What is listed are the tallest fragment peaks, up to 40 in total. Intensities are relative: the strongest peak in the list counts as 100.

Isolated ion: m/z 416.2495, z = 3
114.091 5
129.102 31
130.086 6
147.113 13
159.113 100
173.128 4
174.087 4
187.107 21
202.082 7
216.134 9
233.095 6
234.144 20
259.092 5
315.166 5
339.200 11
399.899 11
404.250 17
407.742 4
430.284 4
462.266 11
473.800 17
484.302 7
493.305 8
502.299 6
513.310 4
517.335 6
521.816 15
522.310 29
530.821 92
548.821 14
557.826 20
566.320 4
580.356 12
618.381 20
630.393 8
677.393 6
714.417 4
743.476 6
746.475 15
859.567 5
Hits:
1) SVNSLKTIGISK 0.99
Chemical formula: C54H99N15O18
Theoretical neutral mass: 1245.7293 Da
Mass error: -2.1 ppm
Precursor neutral mass: 1245.727 Da
Order not shown by the fragments: G9-I10
Peak assignments:
114.091 5 ?
129.102 31 y1-H2O
130.086 6 y1-NH3
147.113 13 y1
159.113 100 a2
173.128 4 ?
174.087 4 NS-CO internal
187.107 21 b2
202.082 7 NS internal
216.134 9 y2-H2O
233.095 6 ?
234.144 20 y2
259.092 5 ?
315.166 5 NSL internal
339.200 11 ?
399.899 11 ?
404.250 17 y4
407.742 4 ?
430.284 4 y8++
462.266 11 ?
473.800 17 y9++
484.302 7 ?
493.305 8 ?
502.299 6 ?
513.310 4 ?
517.335 6 y5
521.816 15 y10-H2O++
522.310 29 y10-NH3++
530.821 92 y10++
548.821 14 ?
557.826 20 ?
566.320 4 ?
580.356 12 y11++
618.381 20 y6
630.393 8 ?
677.393 6 ?
714.417 4 ?
743.476 6 ?
746.475 15 y7
859.567 5 y8

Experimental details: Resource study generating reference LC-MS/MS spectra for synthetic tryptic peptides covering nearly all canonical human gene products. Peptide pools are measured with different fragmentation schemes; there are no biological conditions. Experimental condition: run type: standard. Fragmentation method: HCD. Origin: chemical peptide synthesis.